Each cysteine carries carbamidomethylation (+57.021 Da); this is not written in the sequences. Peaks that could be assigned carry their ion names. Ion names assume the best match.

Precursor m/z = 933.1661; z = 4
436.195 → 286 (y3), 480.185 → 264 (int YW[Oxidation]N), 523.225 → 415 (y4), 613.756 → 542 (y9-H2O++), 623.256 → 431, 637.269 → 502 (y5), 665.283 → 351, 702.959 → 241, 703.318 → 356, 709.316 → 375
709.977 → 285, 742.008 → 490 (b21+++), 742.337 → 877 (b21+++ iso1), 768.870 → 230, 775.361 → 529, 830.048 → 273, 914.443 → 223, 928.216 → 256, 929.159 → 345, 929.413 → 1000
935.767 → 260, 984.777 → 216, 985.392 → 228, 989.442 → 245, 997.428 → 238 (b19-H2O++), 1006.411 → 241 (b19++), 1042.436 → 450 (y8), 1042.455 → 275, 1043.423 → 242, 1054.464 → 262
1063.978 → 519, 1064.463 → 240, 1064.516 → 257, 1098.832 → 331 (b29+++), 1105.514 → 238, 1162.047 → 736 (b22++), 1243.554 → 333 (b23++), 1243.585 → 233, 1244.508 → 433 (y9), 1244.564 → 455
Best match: MYFLTAHHCGM[Oxidation]GTASTAASIVVYW[Oxidation]NYQNSTCR
Confidence: very low
Runners-up: M[Oxidation]YFLTAHHCGMGTASTAASIVVYW[Oxidation]NYQNSTCR [very low]
Too few site-determining ions to place the modification firmly.
Observed mass: 3728.635 Da

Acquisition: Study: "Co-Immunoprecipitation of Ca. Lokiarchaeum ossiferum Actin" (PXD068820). The sample is from Candidatus Lokiarchaeum ossiferum. The digesting enzyme was trypsin. The instrument was timsTOF HT.